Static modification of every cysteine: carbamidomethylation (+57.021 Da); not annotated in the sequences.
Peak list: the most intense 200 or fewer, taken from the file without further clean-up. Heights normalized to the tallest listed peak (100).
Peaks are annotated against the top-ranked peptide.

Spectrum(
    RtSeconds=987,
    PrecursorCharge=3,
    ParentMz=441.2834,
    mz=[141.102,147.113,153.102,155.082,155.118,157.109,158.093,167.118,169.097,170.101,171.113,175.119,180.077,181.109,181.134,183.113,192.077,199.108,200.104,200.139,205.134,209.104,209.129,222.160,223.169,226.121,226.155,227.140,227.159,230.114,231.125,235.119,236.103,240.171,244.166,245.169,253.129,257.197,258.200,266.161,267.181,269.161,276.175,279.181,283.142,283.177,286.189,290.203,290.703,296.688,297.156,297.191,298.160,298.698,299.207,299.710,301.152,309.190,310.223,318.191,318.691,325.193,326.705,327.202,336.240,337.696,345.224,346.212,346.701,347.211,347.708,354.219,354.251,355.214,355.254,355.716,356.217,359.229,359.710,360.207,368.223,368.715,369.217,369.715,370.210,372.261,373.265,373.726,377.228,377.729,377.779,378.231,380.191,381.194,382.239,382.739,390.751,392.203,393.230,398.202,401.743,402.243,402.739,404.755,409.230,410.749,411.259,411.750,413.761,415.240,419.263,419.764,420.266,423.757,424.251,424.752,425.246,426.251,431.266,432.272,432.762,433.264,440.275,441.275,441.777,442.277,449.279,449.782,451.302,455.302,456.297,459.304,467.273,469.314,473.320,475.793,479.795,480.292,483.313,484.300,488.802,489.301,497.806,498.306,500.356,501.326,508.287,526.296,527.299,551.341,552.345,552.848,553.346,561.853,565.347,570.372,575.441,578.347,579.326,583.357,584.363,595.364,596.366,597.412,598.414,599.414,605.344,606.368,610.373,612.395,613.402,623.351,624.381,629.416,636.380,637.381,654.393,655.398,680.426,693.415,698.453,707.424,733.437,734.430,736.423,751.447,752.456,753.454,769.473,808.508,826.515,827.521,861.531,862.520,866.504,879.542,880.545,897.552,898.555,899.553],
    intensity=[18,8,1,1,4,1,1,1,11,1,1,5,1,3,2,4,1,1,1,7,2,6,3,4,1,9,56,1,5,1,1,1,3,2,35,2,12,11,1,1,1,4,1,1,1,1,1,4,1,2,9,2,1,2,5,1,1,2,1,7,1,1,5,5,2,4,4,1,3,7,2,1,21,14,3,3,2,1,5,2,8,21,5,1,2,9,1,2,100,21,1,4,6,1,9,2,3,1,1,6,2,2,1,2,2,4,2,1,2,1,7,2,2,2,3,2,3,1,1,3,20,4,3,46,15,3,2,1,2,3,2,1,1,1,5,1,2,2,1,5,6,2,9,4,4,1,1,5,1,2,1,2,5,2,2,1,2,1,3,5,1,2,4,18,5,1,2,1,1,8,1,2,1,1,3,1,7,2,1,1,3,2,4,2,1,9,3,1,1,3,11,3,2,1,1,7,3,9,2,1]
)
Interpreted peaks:
  147.113 y1
  244.166 y2
  372.261 y3
  500.356 y4
  597.412 y5
  299.207 y5²⁺
  698.453 y6
  826.515 y8
  413.761 y8²⁺
  897.552 y9
  449.279 y9²⁺
  497.806 y10²⁺
  561.853 y11²⁺
  200.139 b2
  553.346 b6
  624.381 b7
  475.793 b10²⁺
  226.155 y2-H2O
  227.140 y2-NH3
  354.251 y3-H2O
  808.508 y8-H2O
  404.755 y8-H2O²⁺
  879.542 y9-H2O
  488.802 y10-H2O²⁺
  552.848 y11-H2O²⁺
  183.113 b2-NH3
  310.223 b3-H2O
  606.368 b7-H2O
  707.424 b8-H2O
  402.739 b9-H2O²⁺
  200.104 internal AGA
  230.114 internal GAT
  297.156 internal PAGA
  297.191 internal KPA
  301.152 internal AGAT
  309.190 internal TPK-H2O
  327.202 internal TPK
  398.202 internal PAGAT
  451.302 internal PKKP
  227.159 y2-H2O 13C
  245.169 y2 13C
  298.160 internal PAGA 13C
  299.710 y5²⁺ 13C
  355.254 y3-H2O 13C
  373.265 y3 13C
  449.782 y9²⁺ 13C
  489.301 y10-H2O²⁺ 13C
  498.306 y10²⁺ 13C
  598.414 y5 13C
  599.414 y5 13C2
  827.521 y8 13C
  880.545 y9-H2O 13C
  898.555 y9 13C
  899.553 y9 13C2
Assignment: AKKPAGATPKKPK
Estimated confidence: 99%
Close rivals: none
Mods: none
Chemical formula: C60H108N18O15
Precursor error: +3.2 ppm
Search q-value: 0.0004
Organism: Equus caballus
Order not fixed by the main ion series: A1-K2

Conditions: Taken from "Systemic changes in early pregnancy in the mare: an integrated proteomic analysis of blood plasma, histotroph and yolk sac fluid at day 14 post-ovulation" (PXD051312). The specimen is from Equus caballus. The proteins underwent trypsin digestion. Fragment ions were generated by HCD.